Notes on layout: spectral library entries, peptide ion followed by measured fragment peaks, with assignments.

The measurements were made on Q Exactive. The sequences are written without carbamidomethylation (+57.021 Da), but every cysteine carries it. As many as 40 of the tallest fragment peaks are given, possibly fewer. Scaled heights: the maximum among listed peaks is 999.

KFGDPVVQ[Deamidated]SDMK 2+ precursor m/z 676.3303
147.112 249 y1
158.092 67
169.133 72 int. PV-CO
197.128 72 int. PV
229.118 65 int. VQ[Deamidated]
231.148 95
233.112 165
259.090 103
276.170 86 b2
278.152 500 y2
294.145 68
296.196 83 int. PVV
393.179 67 y3
423.690 67
431.191 130 b4-NH3
448.218 614 b4
480.207 218 y4
535.273 90
609.251 161 y5
610.265 70 y5 isotope
627.298 219 int. PVVQ[Deamidated]SD
644.332 85 b6
667.828 113
668.321 66
678.382 86
696.330 65
708.324 163 y6
743.408 83 b7
751.306 69
846.383 68
864.392 63
887.440 75
904.441 999 y8
915.459 86
1019.474 65 y9
1074.505 329 b10
1076.494 420 y10
1122.476 85
1206.570 64
1223.556 341 y11
Match probability: 0.99